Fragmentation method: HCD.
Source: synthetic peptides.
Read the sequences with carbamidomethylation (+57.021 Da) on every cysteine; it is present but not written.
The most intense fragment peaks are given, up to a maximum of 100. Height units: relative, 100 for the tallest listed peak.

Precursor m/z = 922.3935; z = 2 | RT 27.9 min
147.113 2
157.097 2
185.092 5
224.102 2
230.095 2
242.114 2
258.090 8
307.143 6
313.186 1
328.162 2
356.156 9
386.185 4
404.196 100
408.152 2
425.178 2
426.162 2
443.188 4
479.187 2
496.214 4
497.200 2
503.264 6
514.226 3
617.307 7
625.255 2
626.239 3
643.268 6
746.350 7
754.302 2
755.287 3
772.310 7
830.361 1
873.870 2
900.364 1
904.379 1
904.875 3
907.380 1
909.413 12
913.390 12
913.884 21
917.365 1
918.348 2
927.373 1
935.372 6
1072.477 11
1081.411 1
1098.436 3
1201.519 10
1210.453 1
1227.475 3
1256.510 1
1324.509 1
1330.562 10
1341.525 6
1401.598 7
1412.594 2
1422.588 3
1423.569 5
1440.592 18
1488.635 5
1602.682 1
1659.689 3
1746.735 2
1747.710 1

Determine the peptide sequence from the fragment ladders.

The precursor m/z of 922.3935 at charge 2+ translates to a neutral mass of 1842.772 Da.

y series | from C-terminus | start H2O + H+ (19.018):
y1 147.113: +128.095 = K
y2 307.143: +160.030 = C(+57.02)
y3 404.196: +97.053 = P
y4 503.264: +99.068 = V
y5 617.307: +114.043 = N
y6 746.350: +129.043 = E
y7 909.413: +163.063 = Y
y8 1072.477: +163.064 = Y
y9 1201.519: +129.042 = E
y10 1330.562: +129.043 = E
y11 1401.598: +71.036 = A
y12 1488.635: +87.037 = S
y13 1602.682: +114.047 = N
y14 1659.689: +57.007 = G
y15 1746.735: +87.046 = S
What is left from the last y ion to MH+: 97.04 = P

b-ion series, N-terminus onward, starting at 1.007 (a proton):
b2 185.092: +184.085 = tentatively P + S, order unknown
b3 242.114: +57.022 = G
b4 356.156: +114.042 = N
b5 443.188: +87.032 = S
b6 514.226: +71.038 = A
b7 643.268: +129.042 = E
b8 772.310: +129.042 = E
b9 935.372: +163.062 = Y
b10 1098.436: +163.064 = Y
b11 1227.475: +129.039 = E
b12 1341.525: +114.050 = N
b13 1440.592: +99.067 = V
Spacing between the final b ion and MH+ minus water: 385.18 = an unassigned stretch

The peptide that matches is PSGNSAEEYYENVPCK, with a calculated mass of 1842.773 Da.

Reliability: 99%
What each peak is:
ion	m/z
y1	147.113
a2	157.097
b2	185.092
b3-H2O	224.102
PC-CO internal	230.095
b3	242.114
PC internal	258.090
y2	307.143
a4	328.162
b4	356.156
y3-H2O	386.185
y3	404.196
b5-H2O	425.178
b5-NH3	426.162
b5	443.188
b6-H2O	496.214
b6-NH3	497.200
y4	503.264
b6	514.226
y5	617.307
b7-H2O	625.255
b7-NH3	626.239
b7	643.268
y6	746.350
b8-H2O	754.302
b8-NH3	755.287
b8	772.310
y15++	873.870
a9	907.380
y7	909.413
prec-H2O++	913.390
prec-NH3++	913.884
b9-H2O	917.365
b9-NH3	918.348
b9	935.372
y8	1072.477
b10-NH3	1081.411
b10	1098.436
y9	1201.519
b11-NH3	1210.453
b11	1227.475
y10	1330.562
b12	1341.525
y11	1401.598
a13	1412.594
b13-H2O	1422.588
b13-NH3	1423.569
b13	1440.592
y12	1488.635
y13	1602.682
y14	1659.689
y15	1746.735